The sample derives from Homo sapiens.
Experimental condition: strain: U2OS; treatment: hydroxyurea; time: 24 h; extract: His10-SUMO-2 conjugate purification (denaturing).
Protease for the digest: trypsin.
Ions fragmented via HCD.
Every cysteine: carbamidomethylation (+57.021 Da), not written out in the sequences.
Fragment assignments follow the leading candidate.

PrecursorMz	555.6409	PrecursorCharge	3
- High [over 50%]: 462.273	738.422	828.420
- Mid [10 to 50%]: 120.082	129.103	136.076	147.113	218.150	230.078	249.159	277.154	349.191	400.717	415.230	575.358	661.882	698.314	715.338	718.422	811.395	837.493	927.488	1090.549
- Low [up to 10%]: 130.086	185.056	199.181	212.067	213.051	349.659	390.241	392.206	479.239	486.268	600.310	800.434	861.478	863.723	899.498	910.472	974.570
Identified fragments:
  147.113 y1+
  218.150 y2+
  349.191 y3+
  462.273 y4+
  575.358 y5+
  738.422 y6+
  837.493 y7+
  661.882 y11++
  718.422 y12++
  230.078 b2+
  600.310 b5+
  715.338 b6+
  828.420 b7+
  927.488 b8+
  1090.549 b9+
  129.103 y1-H2O+
  130.086 y1-NH3+
  212.067 b2-H2O+
  213.051 b2-NH3+
  698.314 b6-NH3+
  349.659 b6-NH3++
  811.395 b7-NH3+
  910.472 b8-NH3+
  899.498 a8+
  249.159 internal YI-CO
  277.154 internal YI
  390.241 internal YIL
  486.268 internal LTRD
  136.076 imm Y
Sequence: DNLTRDLVYILMAK
Est. probability: 99%
Mods: none | Molecular formula: C74H125N19O22S | Explained intensity: 87% | Organism: Homo sapiens | Measured neutral mass: 1663.901 Da | Residues the ladder does not order: D1-N2, T4-R5